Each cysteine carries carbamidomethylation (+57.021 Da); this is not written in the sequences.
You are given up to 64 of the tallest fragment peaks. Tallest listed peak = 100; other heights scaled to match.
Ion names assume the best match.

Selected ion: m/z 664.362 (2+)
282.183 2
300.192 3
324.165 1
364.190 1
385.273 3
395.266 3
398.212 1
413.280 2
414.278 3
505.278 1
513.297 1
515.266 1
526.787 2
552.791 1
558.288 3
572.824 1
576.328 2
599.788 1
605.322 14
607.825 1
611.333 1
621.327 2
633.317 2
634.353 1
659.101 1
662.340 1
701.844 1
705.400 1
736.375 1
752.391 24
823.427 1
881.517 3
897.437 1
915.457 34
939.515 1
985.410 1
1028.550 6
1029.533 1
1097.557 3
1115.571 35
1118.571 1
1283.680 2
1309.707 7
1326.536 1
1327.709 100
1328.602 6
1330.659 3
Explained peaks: 605.322 (y4); 752.391 (y5 +F); 915.457 (y6 +Y); 1028.550 (y7 +L); 1115.571 (y8 +S); 558.288 (y8^2); 607.825 (y9^2 +V); 300.192 (b3 +LVS); 413.280 (b4 +L); 897.437 (y6-H2O); 1097.557 (y8-H2O); 282.183 (b3-H2O); 395.266 (b4-H2O); 705.400 (b6-H2O)
Top candidate: LVSLYFDTK[hydroxyisobutyryl]R
P(correct): 0.90
Modifications: hydroxyisobutyrylation on K9 | Calculated mass: 1326.7184 Da | Intensity explained: 45% | Bond coverage: 6 of 9 | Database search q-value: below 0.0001 | Protein match: 26S proteasome non-ATPase regulatory subunit 11 (Psmd11, Q8BG32) | Position in protein: 133-142 | Organism: Mus musculus | Observed mass: 1326.709 Da | Residues whose order the peaks leave open: D7-R10

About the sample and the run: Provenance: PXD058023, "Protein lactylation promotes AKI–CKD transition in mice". The specimen is from Mus musculus. The protein sample was treated with trypsin for digestion. Analysis was carried out on timsTOF Pro. Multiply charged fragments may be listed at their singly charged m/z, since the data were charge-deconvoluted.